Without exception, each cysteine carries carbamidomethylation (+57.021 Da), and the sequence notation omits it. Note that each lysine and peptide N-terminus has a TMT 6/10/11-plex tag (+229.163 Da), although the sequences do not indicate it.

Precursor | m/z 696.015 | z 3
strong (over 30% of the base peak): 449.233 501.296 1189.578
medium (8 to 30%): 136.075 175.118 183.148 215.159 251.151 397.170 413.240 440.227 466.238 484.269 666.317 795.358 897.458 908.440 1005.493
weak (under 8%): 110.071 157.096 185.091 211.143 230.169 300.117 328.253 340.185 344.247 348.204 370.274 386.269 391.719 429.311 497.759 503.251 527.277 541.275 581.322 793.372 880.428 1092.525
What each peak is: imm Y at 136.075, internal PS-CO at 157.096, y1 at 175.118, internal PL-CO at 183.148, internal PS at 185.091, internal PL at 211.143, cleaved tag at 230.169, b2^2 at 251.151, internal PSD at 300.117, internal PLE at 340.185, b4^2 at 348.204, b1 at 386.269, b5^2 at 391.719, internal DPPS at 397.170, b6-H2O^2 at 440.227, b6^2 at 449.233, y3 at 466.238, b2-NH3 at 484.269, b7^2 at 497.759, b2 at 501.296, y8^2 at 503.251, b8^2 at 541.275, b3-NH3 at 581.322, y5 at 666.317, y14^2 at 793.372, y6 at 795.358, b6-NH3 at 880.428, b6 at 897.458, y7 at 908.440, y8 at 1005.493, y9 at 1092.525, y10 at 1189.578
Leading candidate: RDPPSDPSPLEAEYQR (0.99)
Chemical formula: C87[13C]4H141N24[15N]O31
Monoisotopic mass: 2085.0330 Da
Share of listed intensity explained: 89%
Bonds covered: 12 of 15
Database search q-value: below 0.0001
From protein: Receptor-type tyrosine-protein phosphatase C (Ptprc, P06800)
Taxon: Mus musculus
Measured neutral mass: 2085.023 Da
Order not shown by the fragments: A12-E13, Y14-Q15

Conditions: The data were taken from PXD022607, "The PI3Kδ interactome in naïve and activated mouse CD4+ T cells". The sample originates from Mus musculus. Digestion enzyme: trypsin. Fragmentation by HCD; spectra measured on Q Exactive Plus.